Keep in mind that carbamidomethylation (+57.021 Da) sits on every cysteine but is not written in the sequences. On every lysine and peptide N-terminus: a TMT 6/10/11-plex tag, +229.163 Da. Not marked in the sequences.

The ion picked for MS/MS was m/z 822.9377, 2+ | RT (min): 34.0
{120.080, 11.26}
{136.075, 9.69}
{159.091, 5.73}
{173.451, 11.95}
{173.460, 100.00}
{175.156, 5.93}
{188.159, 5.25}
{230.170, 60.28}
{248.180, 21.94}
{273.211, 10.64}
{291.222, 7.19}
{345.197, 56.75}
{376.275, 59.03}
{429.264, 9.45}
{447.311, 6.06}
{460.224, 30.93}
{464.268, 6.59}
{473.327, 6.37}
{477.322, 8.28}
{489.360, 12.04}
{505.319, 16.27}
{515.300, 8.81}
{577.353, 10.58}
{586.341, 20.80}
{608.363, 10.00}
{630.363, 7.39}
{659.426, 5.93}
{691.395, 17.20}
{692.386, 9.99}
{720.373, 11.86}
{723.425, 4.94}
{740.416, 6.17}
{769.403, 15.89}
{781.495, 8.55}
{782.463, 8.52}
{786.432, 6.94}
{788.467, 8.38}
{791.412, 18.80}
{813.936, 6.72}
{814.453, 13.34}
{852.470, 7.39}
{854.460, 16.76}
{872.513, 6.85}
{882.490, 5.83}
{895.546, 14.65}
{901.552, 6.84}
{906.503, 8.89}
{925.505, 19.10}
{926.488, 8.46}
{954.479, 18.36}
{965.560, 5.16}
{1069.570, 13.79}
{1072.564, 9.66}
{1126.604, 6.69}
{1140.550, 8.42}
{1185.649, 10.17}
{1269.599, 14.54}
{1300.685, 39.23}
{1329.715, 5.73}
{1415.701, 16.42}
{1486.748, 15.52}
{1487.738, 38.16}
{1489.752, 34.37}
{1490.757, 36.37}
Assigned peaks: 376.28 (y(1) +K), 505.32 (y(2) +E), 691.40 (y(3) +W), 854.46 (y(4) +Y), 925.51 (y(5) +A), 1072.56 (y(6) +F), 1185.65 (y(7) +L), 1300.69 (y(8) +D), 345.20 (b(1) +D), 460.22 (b(2) +D), 720.37 (b(4) +LF), 791.41 (b(5) +A), 954.48 (b(6) +Y), 1140.55 (b(7) +W), 1269.60 (b(8) +E), 692.39 (a(4)), 813.94 (prec-H2O^2+), 120.08 (immonium F), 136.08 (immonium Y), 159.09 (immonium W), 230.17 (cleaved tag)
Candidate: DDLFAYWEK
P(correct): 0.99
Modifications: only the fixed ones; Elemental formula: C73[13C]8H115N13[15N]2O21; Monoisotopic mass: 1643.8601 Da; Precursor mass error: +0.5 ppm; Intensity explained: 44%; Bonds covered: 8 of 8; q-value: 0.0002; Protein's organism: Homo sapiens; Measured neutral mass: 1643.861 Da; Order not shown by the fragments: none

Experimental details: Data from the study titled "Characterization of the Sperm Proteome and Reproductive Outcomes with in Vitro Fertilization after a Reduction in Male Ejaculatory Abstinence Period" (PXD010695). Origin (species): Homo sapiens. Cleaved with trypsin. Instrument = Orbitrap Fusion; fragmentation = HCD.